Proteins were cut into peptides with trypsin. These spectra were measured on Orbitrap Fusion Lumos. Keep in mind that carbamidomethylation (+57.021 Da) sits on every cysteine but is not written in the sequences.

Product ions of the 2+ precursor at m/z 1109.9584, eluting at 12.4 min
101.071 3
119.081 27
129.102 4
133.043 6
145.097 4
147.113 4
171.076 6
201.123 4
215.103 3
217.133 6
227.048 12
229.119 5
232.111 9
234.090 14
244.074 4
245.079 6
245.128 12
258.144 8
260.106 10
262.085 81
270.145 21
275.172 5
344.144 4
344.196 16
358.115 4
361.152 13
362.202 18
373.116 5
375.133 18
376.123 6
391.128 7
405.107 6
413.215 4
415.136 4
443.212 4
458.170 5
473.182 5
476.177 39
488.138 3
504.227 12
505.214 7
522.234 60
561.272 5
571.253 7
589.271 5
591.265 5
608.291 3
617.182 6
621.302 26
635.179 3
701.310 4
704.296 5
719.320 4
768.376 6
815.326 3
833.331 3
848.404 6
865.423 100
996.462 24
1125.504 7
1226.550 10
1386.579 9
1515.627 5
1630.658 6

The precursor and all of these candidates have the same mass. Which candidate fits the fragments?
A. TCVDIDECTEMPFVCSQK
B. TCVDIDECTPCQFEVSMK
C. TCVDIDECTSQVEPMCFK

A

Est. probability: 0.99
Annotated peaks:
imm(Q) 101.071
y1-H2O 129.102
imm(C(cam)) 133.043
y1 147.113
internal DI-CO 201.123
internal VD 215.103
internal PF-CO 217.133
internal DI 229.119
internal CV-CO 232.111
a2 234.090
b2-H2O 244.074
internal DE 245.079
internal PF 245.128
y2-NH3 258.144
internal CV 260.106
b2 262.085
y2 275.172
internal DID 344.144
y3-H2O 344.196
b3 361.152
y3 362.202
internal ECT-H2O 373.116
internal CVD 375.133
internal ECT 391.128
internal DEC 405.107
internal VDID 443.212
b4-H2O 458.170
b4 476.177
y4-H2O 504.227
y4-NH3 505.214
y4 522.234
a5 561.272
b5-H2O 571.253
b5 589.271
y5 621.302
b6 704.296
internal PFVCSQ 719.320
y6 768.376
b7-H2O 815.326
b7 833.331
y7-NH3 848.404
y7 865.423
y8 996.462
y9 1125.504
y10 1226.550
y11 1386.579
y12 1515.627
y13 1630.658